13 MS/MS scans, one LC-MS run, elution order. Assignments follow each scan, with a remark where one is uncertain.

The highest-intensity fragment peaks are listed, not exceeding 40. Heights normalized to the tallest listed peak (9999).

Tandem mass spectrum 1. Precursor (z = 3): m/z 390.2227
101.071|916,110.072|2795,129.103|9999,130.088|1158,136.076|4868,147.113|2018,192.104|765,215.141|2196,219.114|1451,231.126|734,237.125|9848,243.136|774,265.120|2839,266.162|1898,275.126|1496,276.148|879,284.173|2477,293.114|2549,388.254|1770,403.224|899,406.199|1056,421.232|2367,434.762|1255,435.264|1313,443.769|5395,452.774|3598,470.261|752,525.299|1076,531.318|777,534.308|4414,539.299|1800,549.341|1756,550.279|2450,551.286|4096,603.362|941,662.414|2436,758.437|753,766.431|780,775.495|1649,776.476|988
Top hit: TYELLKHHK 99%
Modifications: none
Backbone bonds with an ion: 7 of 8
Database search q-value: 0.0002
Residues whose order the peaks leave open: L5-K6
Fragment ions:
- 129.103: y1-H2O
- 237.125: a2
- 443.769: y7-H2O^2
- 136.076: imm(Y)
- 534.308: y8^2
- 452.774: y7^2
- 265.120: b2
- 110.072: imm(H)
- 293.114: internal YE
- 284.173: y2
- 662.414: y5
- 421.232: y3
- 215.141: internal EL-CO
- 147.113: y1
- 266.162: y2-H2O
- 388.254: y6^2
- 775.495: y6
- 275.126: internal HH
- 130.088: y1-NH3
- 525.299: y8-H2O^2
- 406.199: internal YEL
- 403.224: y3-H2O
- 531.318: y4-H2O
- 243.136: internal EL

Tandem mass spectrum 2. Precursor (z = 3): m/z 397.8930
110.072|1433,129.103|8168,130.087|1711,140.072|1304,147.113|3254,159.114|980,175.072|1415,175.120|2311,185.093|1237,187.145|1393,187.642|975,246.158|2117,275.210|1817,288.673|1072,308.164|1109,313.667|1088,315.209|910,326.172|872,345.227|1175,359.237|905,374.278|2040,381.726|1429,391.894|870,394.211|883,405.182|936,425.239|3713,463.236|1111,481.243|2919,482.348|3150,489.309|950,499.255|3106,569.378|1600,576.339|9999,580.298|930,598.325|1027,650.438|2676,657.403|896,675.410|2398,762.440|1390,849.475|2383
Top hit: QTISSVSDVKK 99%
Modifications: none
Backbone bonds with an ion: 8 of 10
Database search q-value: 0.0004
Residues whose order the peaks leave open: Q1-I3
Fragment ions:
- 576.339: y5
- 129.103: y1-H2O
- 425.239: y8^2
- 147.113: y1
- 499.255: b5-H2O
- 675.410: y6
- 849.475: y8
- 374.278: y3
- 275.210: y2
- 130.087: y1-NH3
- 381.726: y7^2
- 175.072: internal SS
- 762.440: y7
- 288.673: y5^2
- 598.325: b6-H2O
- 187.642: y3^2
- 489.309: y4
- 315.209: a3
- 657.403: y6-H2O
- 326.172: b3-NH3
- 391.894: p-H2O^3

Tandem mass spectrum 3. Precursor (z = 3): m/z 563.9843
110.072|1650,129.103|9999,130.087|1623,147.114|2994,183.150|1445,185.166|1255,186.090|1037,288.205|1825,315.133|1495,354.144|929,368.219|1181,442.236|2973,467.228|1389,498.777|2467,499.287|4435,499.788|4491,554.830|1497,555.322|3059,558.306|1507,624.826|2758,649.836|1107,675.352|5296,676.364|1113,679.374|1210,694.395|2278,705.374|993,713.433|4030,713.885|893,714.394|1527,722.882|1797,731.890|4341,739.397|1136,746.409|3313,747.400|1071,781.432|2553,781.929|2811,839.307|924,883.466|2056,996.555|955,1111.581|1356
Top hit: VITHDIHANVESVKK 60%; alternatively other 40%
Fragment ions:
- 129.103: y1-H2O
- 147.114: y1
- 110.072: imm(H)
- 130.087: y1-NH3
- 558.306: p-NH3^3
- 185.166: a2
- 679.374: b6
- 739.397: y13^2
- 649.836: b12-H2O^2

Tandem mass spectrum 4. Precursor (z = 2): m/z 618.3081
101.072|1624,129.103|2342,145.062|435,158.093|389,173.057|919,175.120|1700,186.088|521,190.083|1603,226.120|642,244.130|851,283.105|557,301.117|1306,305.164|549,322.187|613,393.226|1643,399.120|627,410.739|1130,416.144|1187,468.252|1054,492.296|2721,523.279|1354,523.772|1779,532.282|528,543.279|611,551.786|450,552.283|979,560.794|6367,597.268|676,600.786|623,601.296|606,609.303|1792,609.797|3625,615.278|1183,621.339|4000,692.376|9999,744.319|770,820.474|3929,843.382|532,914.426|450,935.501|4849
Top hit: DGQDKAEVAFR 99%
Modifications: none
Backbone bonds with an ion: 10 of 10
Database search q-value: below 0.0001
Residues whose order the peaks leave open: none
Fragment ions:
- 692.376: y6
- 560.794: y10^2
- 935.501: y8
- 621.339: y5
- 820.474: y7
- 609.797: p-NH3^2
- 492.296: y4
- 609.303: p-H2O^2
- 523.772: y9-NH3^2
- 175.120: y1
- 393.226: y3
- 101.072: imm(Q)
- 523.279: y9-H2O^2
- 301.117: b3
- 416.144: b4
- 615.278: b6
- 410.739: y7^2
- 468.252: y8^2
- 552.283: y10-NH3^2
- 173.057: b2
- 244.130: internal DK
- 744.319: b7
- 597.268: b6-H2O
- 399.120: b4-NH3
- 322.187: y2
- 283.105: b3-H2O
- 305.164: y2-NH3
- 843.382: b8
- 532.282: y9^2
- 186.088: internal GQ
- 551.786: y10-H2O^2
- 914.426: b9
- 145.062: a2
- 158.093: y1-NH3

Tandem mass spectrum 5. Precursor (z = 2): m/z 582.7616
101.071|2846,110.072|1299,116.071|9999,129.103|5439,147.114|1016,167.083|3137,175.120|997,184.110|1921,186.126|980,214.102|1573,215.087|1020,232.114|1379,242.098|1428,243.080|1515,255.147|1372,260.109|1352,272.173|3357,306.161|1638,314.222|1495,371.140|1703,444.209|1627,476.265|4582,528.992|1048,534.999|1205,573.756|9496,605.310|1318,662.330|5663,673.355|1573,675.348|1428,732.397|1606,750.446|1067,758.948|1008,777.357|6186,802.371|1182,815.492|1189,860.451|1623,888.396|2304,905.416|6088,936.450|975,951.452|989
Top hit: QMQDGEGFPR 99%
Modifications: none
Backbone bonds with an ion: 7 of 9
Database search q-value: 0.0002
Residues whose order the peaks leave open: Q1-M2, G7-F8
Fragment ions:
- 573.756: p-H2O^2
- 777.357: y7
- 905.416: y8
- 662.330: y6
- 476.265: y4
- 272.173: y2
- 101.071: a1
- 888.396: y8-NH3
- 371.140: b3-NH3
- 444.209: y8-H2O^2
- 243.080: b2-NH3
- 242.098: b2-H2O
- 232.114: a2
- 255.147: y2-NH3
- 260.109: b2
- 605.310: y5
- 175.120: y1

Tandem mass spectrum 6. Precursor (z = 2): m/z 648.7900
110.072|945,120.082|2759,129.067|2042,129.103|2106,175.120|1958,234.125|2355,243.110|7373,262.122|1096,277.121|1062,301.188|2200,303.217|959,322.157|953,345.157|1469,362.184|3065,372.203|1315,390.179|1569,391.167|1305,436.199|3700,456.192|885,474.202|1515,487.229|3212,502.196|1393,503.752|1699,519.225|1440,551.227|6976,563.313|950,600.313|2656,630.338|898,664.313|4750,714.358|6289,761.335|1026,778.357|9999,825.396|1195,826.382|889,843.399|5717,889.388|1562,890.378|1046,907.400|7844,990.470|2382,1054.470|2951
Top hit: AGNFENLDNM(ox)R 99%
Modifications: oxidation on M10
Backbone bonds with an ion: 9 of 10
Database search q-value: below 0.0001
Residues whose order the peaks leave open: A1-G2
Fragment ions:
- 778.357: y6
- 907.400: y7
- 243.110: b3
- 551.227: y4
- 714.358: y6-CH4SO
- 843.399: y7-CH4SO
- 664.313: y5
- 436.199: y3
- 487.229: y4-CH4SO
- 362.184: a4
- 1054.470: y8
- 120.082: imm(F)
- 600.313: y5-CH4SO
- 990.470: y8-CH4SO
- 234.125: internal NF-CO
- 129.067: b2
- 175.120: y1
- 390.179: b4
- 889.388: y7-H2O
- 519.225: b5
- 502.196: b5-NH3
- 372.203: y3-CH4SO
- 391.167: internal NFE
- 262.122: internal NF
- 277.121: internal FE
- 890.378: y7-NH3
- 761.335: y6-NH3
- 322.157: y2

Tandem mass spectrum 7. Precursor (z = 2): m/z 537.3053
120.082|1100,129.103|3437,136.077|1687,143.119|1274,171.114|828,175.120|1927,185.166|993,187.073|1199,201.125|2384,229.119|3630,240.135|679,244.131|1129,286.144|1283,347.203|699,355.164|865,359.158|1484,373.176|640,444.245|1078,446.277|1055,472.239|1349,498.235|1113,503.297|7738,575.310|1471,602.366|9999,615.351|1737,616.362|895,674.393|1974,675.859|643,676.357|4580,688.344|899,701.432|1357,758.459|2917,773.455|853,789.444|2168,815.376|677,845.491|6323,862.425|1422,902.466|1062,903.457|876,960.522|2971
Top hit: LDSGVVGVTAR 99%
Modifications: none
Backbone bonds with an ion: 9 of 10
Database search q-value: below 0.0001
Residues whose order the peaks leave open: T9-A10
Fragment ions:
- 602.366: y6
- 503.297: y5
- 845.491: y9
- 229.119: b2
- 960.522: y10
- 758.459: y8
- 201.125: a2
- 175.120: y1
- 359.158: internal DSGV
- 701.432: y7
- 472.239: b5
- 244.131: internal SGV
- 444.245: a5
- 446.277: y4
- 355.164: b4-H2O
- 347.203: y3
- 373.176: b4
Another precursor seems to contribute: EGVITVEEAK (2+, m/z 537.79): b2 187.073, b3 286.144, y5 575.310, y6 676.357, y7 789.444

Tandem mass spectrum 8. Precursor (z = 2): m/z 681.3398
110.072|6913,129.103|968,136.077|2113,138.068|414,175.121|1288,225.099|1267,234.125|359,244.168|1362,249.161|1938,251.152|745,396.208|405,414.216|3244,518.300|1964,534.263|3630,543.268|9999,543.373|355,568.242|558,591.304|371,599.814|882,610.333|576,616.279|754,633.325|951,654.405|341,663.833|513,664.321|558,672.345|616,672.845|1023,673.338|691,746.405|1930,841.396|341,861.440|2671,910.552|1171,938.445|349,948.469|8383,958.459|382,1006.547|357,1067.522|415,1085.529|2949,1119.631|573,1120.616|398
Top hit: YLHSDIDTLER 99%
Modifications: none
Backbone bonds with an ion: 8 of 10
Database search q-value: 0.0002
Residues whose order the peaks leave open: T8-E10
Fragment ions:
- 543.268: y9^2
- 948.469: y8
- 110.072: imm(H)
- 534.263: y9-H2O^2
- 414.216: b3
- 1085.529: y9
- 861.440: y7
- 136.077: imm(Y)
- 518.300: y4
- 249.161: a2
- 746.405: y6
- 175.121: y1
- 225.099: internal HS
- 633.325: y5
- 599.814: y10^2
- 616.279: b5
- 251.152: internal LH
- 672.345: p-H2O^2
- 1067.522: y9-H2O
- 396.208: b3-H2O
- 591.304: y10-NH3^2

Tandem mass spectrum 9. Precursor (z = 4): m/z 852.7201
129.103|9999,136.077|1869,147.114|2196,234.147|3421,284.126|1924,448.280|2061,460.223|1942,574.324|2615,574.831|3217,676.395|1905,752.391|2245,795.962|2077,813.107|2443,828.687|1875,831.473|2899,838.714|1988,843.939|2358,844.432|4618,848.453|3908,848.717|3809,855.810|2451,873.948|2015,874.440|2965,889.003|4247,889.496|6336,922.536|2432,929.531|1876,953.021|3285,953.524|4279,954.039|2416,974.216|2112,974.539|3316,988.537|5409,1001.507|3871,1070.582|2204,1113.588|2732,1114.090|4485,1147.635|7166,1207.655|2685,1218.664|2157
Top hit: VSDWKVEKPLSYAQDATTIKPQFVVETISK 90%
Modifications: none
Backbone bonds with an ion: 15 of 29
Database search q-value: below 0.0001
Residues whose order the peaks leave open: V1-W4, K5-E7, P9-L10, S11-Y12, T17-K20, P21-Q22, F23-V24, V25-E26, T27-I28
Fragment ions:
- 129.103: y1-H2O
- 1147.635: y10
- 988.537: y18^2
- 844.432: b7
- 1114.090: y20^2 M+1
- 953.524: y17^2 M+1
- 889.003: y16^2
- 848.453: p-NH3^4
- 1001.507: b18-H2O^2
- 234.147: y2
- 953.021: y17^2
- 574.831: y10^2 M+1
- 831.473: y15^2
- 1113.588: y20^2
- 574.324: y10^2
- 922.536: y8
- 752.391: b13^2
- 147.114: y1
- 1218.664: y22^2
- 974.216: y26^3
- 795.962: y14^2
- 448.280: y4
- 873.948: b15^2
- 284.126: b3-H2O
- 676.395: y6
- 136.077: imm(Y)

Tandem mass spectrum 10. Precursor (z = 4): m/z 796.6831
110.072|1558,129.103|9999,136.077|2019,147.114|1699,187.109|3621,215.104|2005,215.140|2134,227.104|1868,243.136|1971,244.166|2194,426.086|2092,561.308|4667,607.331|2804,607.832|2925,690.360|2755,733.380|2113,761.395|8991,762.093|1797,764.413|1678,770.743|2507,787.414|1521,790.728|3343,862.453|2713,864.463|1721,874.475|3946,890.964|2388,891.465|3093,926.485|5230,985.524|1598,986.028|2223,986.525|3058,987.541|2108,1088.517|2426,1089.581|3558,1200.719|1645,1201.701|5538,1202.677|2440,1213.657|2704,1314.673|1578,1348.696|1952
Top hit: ELLAAHLDTPHLNGFKAAAPELLAEPMSVK 90%
Modifications: none
Backbone bonds with an ion: 7 of 29
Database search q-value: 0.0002
Residues whose order the peaks leave open: E1-L2, L3-A19, P20-L22, P26-V29
Fragment ions:
- 129.103: y1-H2O
- 761.395: y7
- 561.308: y5
- 874.475: y8
- 986.525: b19^2 M+1
- 607.832: y11^2 M+1
- 607.331: y11^2
- 690.360: y6
- 1213.657: y11
- 770.743: b22^3
- 986.028: b19^2
- 215.140: a2
- 733.380: b14-NH3^2
- 243.136: b2
- 147.114: y1
- 110.072: imm(H)

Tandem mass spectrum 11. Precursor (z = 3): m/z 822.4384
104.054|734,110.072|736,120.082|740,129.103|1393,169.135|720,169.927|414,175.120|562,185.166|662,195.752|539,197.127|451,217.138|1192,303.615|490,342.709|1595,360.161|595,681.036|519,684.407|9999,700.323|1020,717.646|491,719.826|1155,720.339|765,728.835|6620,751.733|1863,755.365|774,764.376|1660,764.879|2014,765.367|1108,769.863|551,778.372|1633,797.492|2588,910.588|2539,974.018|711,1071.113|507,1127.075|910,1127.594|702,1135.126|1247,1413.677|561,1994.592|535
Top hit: MIDLHTHTTFSDGVLIPAELVR 90%
Modifications: none
Backbone bonds with an ion: 7 of 21
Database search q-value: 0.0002
Residues whose order the peaks leave open: M1-D3, L4-D12, P17-V21
Fragment ions:
- 684.407: y6
- 728.835: b13^2
- 797.492: y7
- 778.372: b14^2
- 342.709: y6^2
- 217.138: a2
- 719.826: b13-H2O^2
- 700.323: b12^2
- 120.082: imm(F)
- 110.072: imm(H)
- 104.054: imm(M)
- 360.161: b3
- 175.120: y1

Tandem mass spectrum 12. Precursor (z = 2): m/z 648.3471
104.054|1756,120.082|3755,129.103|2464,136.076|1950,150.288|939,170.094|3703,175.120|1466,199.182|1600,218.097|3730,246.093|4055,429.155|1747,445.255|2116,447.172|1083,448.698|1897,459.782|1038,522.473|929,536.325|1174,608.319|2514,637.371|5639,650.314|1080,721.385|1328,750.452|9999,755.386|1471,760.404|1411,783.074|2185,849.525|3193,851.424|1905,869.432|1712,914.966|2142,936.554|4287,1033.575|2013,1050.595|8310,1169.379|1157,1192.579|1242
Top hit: NMNSVLTTFLR 99%
Modifications: none
Backbone bonds with an ion: 7 of 10
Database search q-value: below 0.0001
Residues whose order the peaks leave open: N1-M2, T8-L10
Fragment ions:
- 750.452: y6
- 1050.595: y9
- 637.371: y5
- 936.554: y8
- 246.093: b2
- 120.082: imm(F)
- 218.097: a2
- 849.525: y7
- 1033.575: y9-NH3
- 104.054: imm(M)
- 429.155: b4-H2O
- 175.120: y1
- 536.325: y4
- 447.172: b4
- 459.782: y8-H2O^2

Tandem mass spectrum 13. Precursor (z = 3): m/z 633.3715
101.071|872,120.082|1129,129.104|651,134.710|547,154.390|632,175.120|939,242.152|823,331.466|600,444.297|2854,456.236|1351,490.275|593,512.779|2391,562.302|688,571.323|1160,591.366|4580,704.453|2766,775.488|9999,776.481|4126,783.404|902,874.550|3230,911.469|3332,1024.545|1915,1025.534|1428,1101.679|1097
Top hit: GALSKNPENLVALFGLVR 99%
Modifications: none
Backbone bonds with an ion: 10 of 17
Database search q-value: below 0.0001
Residues whose order the peaks leave open: G1-L3, S4-N6, P7-E8, G15-V17
Fragment ions:
- 775.488: y7
- 591.366: y5
- 911.469: b9
- 874.550: y8
- 444.297: y4
- 704.453: y6
- 512.779: b10^2
- 1024.545: b10
- 456.236: b9^2
- 571.323: b6
- 120.082: imm(F)
- 1101.679: y10
- 175.120: y1
- 101.071: a2
- 242.152: b3

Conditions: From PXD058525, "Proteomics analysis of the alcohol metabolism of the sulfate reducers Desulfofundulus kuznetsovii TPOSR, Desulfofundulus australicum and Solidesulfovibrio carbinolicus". Recorded for this sample: material: cells; genotype: wild type; treatment: electron donor: ethanol; dose: 20 mM; medium: sulfate basal medium with cobalt and vitamin B12; time: mid-exponential phase. Proteins were proteolysed with trypsin. Mass spectrometer Orbitrap Exploris 480, fragmentation HCD.